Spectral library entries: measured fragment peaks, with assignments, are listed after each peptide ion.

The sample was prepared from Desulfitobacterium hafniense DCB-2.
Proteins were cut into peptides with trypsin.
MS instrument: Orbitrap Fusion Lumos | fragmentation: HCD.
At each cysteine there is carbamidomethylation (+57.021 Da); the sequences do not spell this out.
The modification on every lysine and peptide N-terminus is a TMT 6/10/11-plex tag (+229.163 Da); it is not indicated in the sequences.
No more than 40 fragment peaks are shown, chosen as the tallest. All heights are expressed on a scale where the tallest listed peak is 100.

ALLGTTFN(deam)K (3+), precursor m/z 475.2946
113.07 3
120.08 60 F immonium
139.09 3
141.07 4
167.08 3
185.09 8
203.12 3
214.12 7
221.13 17
224.10 5
230.17 36 intact tag
235.11 3
273.21 10 a1
286.16 6
301.21 38 b1
361.75 3
370.75 6
375.74 3
376.28 75 y1
384.75 3
386.30 13 a2
402.73 3
414.30 85 b2
435.28 4
491.31 100 y2
499.39 8 a3
527.38 47 b3
584.40 51 b4
638.38 41 y3
641.42 8
657.46 11 a5
667.44 27 b5-H2O
685.45 16 b5
724.46 3
739.43 7 y4
742.47 3
750.48 4
758.50 3 a6
768.49 12 b6-H2O
786.50 5 b6
Confidence: very strong, 99%

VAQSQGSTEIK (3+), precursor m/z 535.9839
101.07 9 Q immonium
153.07 10
171.08 10
175.12 6
197.13 6
203.10 7 int TE-CO
216.10 7 int QS
230.17 41 intact tag
231.10 7 int TE
254.12 8
264.67 7
299.18 14
301.25 13 a1
307.70 8
329.24 28 b1
376.28 100 y1
400.28 50 b2
400.73 8
417.31 21
447.32 9
489.36 77 y2
500.34 11 a3
504.31 10
528.34 76 b3
587.38 8 a4
597.36 18 b4-H2O
600.40 11 y3-H2O
615.37 32 b4
617.42 6
618.41 30 y3
632.40 7
715.44 8 a5
719.46 21 y4
743.43 16 b5
770.47 9
800.45 17 b6
806.49 7 y5
863.51 14 y6
869.48 6 b7-H2O
887.49 6 b7
Confidence: very strong, 99%

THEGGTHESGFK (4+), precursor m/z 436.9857
102.06 23 E immonium
110.07 100 H immonium
111.06 11
120.08 26 F immonium
198.63 7
220.65 51
230.17 34 intact tag
234.64 12 b2 2+
239.12 12 int TH
241.10 6
267.11 6 int HE
276.64 11
287.19 6
299.17 12 b3 2+
303.23 7 a1
307.83 19
327.68 13 b4 2+
330.24 6
331.22 22 b1
334.15 8
356.19 17 b5 2+
376.28 53 y1
392.71 6
397.71 12 b6-H2O 2+
415.92 9
440.29 9 a2
461.24 10
468.28 33 b2
481.19 8
523.35 18 y2
580.37 27 y3
597.33 8 b3
667.40 36 y4
711.37 13 b5
768.39 7
778.44 6 y5-H2O
784.42 12 a6
794.41 15 b6-H2O
796.45 11 y5
812.42 14 b6
Confidence: very strong, 99%